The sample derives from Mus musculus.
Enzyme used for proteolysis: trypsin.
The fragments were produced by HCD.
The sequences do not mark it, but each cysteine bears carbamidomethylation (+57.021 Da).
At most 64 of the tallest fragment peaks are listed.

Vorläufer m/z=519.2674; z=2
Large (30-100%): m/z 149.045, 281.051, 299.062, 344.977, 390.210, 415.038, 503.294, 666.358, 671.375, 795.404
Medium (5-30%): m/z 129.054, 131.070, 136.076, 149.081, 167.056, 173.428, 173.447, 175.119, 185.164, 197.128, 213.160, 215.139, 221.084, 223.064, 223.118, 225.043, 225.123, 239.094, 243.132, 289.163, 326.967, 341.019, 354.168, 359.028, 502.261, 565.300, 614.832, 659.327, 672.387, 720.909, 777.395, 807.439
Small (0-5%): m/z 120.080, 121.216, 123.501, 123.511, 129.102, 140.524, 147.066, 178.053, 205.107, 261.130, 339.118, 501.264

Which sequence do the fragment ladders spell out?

Precursor (2+) at m/z 519.2674: neutral mass 1036.520 Da.

Stepping through the y ions from the C-terminus, beginning from water plus a proton (19.018):
y1 175.119: +156.101 = R
y2 289.163: +114.044 = N
y3 390.210: +101.047 = T
y4 503.294: +113.084 = L/I
y5 666.358: +163.064 = Y
y6 795.404: +129.046 = E
MH+ exceeds the last y ion by 242.12, corresponding to a gap, perhaps E + L/I, or K + N

Sequence with mass gaps: [242.12 Da]EYLTNR. Mass does not tell L from I, so L stands for either.

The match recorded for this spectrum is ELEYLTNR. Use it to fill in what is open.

242.12 Da is EL, whose residues add up to 242.127.
The whole peptide comes to 1036.519 Da, against 1036.520 measured.

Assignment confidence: 99%
Peak identities: 136.076 Imm-Y, 175.119 y1, 215.139 a2, 225.123 b2-H2O, 243.132 b2, 289.163 y2, 354.168 b3-H2O, 390.210 y3, 503.294 y4, 666.358 y5, 777.395 y6-H2O, 795.404 y6